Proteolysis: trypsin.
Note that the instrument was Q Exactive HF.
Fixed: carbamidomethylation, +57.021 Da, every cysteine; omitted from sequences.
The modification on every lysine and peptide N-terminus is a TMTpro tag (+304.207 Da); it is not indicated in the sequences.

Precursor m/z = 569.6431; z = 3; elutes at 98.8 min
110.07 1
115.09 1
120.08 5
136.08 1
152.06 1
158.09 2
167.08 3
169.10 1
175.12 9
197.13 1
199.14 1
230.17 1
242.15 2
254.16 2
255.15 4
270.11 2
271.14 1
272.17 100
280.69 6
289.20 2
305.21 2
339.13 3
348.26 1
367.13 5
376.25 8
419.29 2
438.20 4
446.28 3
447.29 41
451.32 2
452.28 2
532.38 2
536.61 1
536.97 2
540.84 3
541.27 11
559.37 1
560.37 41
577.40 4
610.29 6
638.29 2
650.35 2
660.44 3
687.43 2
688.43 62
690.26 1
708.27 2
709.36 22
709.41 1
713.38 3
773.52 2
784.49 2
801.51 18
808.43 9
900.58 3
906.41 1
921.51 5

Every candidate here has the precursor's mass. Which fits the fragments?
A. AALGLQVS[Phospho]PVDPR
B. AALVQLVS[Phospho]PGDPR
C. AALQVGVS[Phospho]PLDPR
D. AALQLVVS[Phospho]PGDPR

D
Matched b and y ions by option: 5 for A, 9 for B, 6 for C and 12 for D.

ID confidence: 0.99
Annotation:
158.09: y1-NH3
175.12: y1
199.14: int(VV)
242.15: int(LQ)
254.16: y2-H2O
255.15: y2-NH3
270.11: int(PGD)
271.14: y5 2+
272.17: y2
305.21: cleaved tag
348.26: a1
376.25: b1
419.29: a2
447.29: b2
532.38: a3
541.27: y5
560.37: b3
610.29: y6-H3PO4
660.44: a4
688.43: b4
690.26: y6-H2O
708.27: y6
709.36: y7-H3PO4
773.52: a5
784.49: b5-NH3
801.51: b5
808.43: y8-H3PO4
900.58: b6
906.41: y8
921.51: y9-H3PO4